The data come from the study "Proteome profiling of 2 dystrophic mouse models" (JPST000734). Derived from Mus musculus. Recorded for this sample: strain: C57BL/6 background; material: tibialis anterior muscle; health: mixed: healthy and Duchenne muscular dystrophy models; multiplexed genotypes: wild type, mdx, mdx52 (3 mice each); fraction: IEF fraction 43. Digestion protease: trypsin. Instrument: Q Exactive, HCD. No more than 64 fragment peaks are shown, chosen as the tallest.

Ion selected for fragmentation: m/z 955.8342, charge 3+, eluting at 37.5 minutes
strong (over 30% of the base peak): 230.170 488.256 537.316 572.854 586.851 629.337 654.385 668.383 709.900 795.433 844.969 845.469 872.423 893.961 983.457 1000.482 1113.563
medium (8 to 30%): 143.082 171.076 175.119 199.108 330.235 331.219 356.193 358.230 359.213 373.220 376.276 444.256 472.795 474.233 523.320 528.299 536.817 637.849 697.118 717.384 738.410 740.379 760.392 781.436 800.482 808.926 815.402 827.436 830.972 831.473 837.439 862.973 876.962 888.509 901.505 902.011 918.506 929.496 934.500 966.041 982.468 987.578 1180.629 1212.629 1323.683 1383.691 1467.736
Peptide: [+229.1629]-EEVK[+229.1629]EVYM[+15.9949]GNVIQGGEGQAPTR - confident, 99%
Monoisotopic mass: 2864.4744 Da
Precursor error: +2.2 ppm
Share of listed intensity explained: 53%
From protein: Acetyl-CoA acetyltransferase, mitochondrial (Acat1, Q8QZT1)
Protein positions: 81-102
Organism: Mus musculus
Residues the ladder does not order: G9-N10, G15-E16, G17-Q18, P20-T21
Annotation: 586.851 (b(6)(2+)), 230.170 (tag ion), 537.316 (b(5)(2+)), 872.423 (y(9)), 668.383 (b(7)(2+)), 629.337 (y(6)), 1000.482 (y(10)), 1113.563 (y(11)), 488.256 (b(2)), 983.457 (y(10)-17), 175.119 (y(1)), 827.436 (b(10)(2+)), 373.220 (y(3)), 934.500 (prec-64(3+)), 444.256 (y(4)), 356.193 (y(3)-17), 359.213 (b(1)), 472.795 (b(4)(2+)), 760.392 (y(19)(3+)), 331.219 (a(1)), 982.468 (y(10)-18), 1212.629 (y(12)), 876.962 (b(11)(2+)), 1383.691 (y(14)), 815.402 (y(8)), 199.108 (internal-PT)